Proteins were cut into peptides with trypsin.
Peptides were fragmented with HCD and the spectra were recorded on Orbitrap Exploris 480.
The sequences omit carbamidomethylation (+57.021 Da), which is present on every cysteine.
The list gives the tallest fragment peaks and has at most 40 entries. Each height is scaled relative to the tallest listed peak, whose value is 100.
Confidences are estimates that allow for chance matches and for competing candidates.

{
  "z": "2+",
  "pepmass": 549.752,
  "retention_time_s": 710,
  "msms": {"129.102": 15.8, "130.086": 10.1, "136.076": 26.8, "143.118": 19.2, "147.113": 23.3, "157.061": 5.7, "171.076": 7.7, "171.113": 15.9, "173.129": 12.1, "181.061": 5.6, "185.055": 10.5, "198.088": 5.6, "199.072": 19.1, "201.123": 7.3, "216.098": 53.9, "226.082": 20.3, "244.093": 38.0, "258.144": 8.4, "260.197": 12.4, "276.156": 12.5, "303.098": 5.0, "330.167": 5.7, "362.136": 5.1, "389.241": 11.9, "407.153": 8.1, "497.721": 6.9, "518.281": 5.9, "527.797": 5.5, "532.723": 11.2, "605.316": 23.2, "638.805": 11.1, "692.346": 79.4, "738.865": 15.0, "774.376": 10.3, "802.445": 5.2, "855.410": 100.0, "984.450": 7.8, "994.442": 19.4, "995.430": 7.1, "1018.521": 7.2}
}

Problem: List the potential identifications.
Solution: NEYSSELEK, 0.99

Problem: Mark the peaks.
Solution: 129.102 = y_1-H2O, 130.086 = y_1-NH3, 136.076 = imm. Y, 147.113 = y_1, 216.098 = a_2, 226.082 = b_2-H2O, 244.093 = b_2, 258.144 = y_2-H2O, 276.156 = y_2, 330.167 = int SEL, 389.241 = y_3, 407.153 = b_3, 518.281 = y_4, 605.316 = y_5, 692.346 = y_6, 855.410 = y_7, 984.450 = y_8